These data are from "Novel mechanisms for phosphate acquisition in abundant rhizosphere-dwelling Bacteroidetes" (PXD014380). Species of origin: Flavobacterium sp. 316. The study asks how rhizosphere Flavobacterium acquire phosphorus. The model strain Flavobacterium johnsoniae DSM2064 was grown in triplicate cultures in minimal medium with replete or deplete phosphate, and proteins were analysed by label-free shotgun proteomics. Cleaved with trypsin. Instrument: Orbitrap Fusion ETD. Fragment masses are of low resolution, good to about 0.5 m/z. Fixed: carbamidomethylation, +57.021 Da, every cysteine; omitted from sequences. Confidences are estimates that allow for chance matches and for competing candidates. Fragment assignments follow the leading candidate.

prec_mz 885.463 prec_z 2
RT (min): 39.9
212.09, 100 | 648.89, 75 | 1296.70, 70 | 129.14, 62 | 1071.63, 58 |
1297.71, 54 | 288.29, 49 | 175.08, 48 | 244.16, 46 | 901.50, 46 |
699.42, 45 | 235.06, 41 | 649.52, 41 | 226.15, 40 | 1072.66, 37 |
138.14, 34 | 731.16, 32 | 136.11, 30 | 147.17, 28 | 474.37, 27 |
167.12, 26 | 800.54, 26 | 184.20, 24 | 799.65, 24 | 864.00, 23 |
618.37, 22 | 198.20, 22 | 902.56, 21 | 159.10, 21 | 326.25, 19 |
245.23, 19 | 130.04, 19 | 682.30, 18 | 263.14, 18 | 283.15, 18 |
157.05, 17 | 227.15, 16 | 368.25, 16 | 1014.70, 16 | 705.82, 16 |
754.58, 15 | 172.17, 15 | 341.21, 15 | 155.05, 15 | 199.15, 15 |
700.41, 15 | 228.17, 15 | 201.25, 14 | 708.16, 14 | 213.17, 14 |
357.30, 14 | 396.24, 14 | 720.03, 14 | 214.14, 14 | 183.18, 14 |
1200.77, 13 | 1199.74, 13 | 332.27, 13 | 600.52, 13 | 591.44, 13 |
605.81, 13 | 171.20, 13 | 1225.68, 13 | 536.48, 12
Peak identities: 157.05: y1-H2O, 175.08: y1, 235.06: a2, 263.14: b2, 288.29: y2, 332.27: a3, 474.37: y4 or b4, 536.48: y10²⁺, 600.52: y11²⁺, 648.89: y12²⁺ or b12²⁺, 682.30: b6-NH3, 699.42: y6 or b6, 754.58: y14²⁺, 800.54: y7, 901.50: y8, 902.56: y8 iso1, 1014.70: y9, 1071.63: y10, 1072.66: y10 iso1, 1199.74: y11, 1296.70: y12 or b12
Assignment: DFPNPQGLTTPKGEIR, probability 0.99
Theoretical neutral mass: 1768.9108 Da; Share of listed intensity explained: 40%; Bond coverage: 8 of 15; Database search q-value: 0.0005; Neutral mass: 1768.911 Da